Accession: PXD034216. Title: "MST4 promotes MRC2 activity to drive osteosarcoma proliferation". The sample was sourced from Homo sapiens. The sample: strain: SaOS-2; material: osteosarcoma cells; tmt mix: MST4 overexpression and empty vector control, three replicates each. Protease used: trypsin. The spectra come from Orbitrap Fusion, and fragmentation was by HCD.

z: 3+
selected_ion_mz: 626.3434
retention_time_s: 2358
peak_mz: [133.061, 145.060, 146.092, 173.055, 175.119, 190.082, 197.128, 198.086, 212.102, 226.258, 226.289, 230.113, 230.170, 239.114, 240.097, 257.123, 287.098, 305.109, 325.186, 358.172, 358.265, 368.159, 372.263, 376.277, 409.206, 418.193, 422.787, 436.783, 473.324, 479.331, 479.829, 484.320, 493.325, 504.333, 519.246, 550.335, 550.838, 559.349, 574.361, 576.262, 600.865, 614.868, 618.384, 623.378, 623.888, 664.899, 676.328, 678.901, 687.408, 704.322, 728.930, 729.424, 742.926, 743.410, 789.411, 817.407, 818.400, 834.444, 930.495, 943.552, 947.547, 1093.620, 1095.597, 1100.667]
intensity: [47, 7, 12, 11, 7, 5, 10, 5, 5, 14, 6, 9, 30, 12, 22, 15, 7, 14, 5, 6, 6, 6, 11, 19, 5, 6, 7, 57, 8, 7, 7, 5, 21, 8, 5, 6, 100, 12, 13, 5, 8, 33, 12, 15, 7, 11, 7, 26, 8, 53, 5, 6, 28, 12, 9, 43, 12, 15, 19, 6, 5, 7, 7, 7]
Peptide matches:
  (+229.16)-EC(+57.02)GQLLISENQK(+229.16), probability 0.99
Formula: C74[13C]8H139N19[15N]2O26S
Theoretical neutral mass: 1876.0130 Da
Precursor error: -2.5 ppm
Explained intensity: 26%
Backbone bonds with an ion: 9 of 11
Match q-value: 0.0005
Protein: PHD finger protein 6 (PHF6, Q8IWS0)
Position in protein: 27-38
Taxon: Homo sapiens
Residues whose order the peaks leave open: E1-C2, S8-E9
Matched peaks:
m/z 376.277: y1
m/z 504.333: y2
m/z 618.384: y3
m/z 834.444: y5
m/z 947.547: y6
m/z 519.246: b2
m/z 576.262: b3
m/z 704.322: b4
m/z 817.407: b5
m/z 930.495: b6
m/z 358.265: y1-H2O
m/z 676.328: a4
m/z 789.411: a5
m/z 230.170: tag ion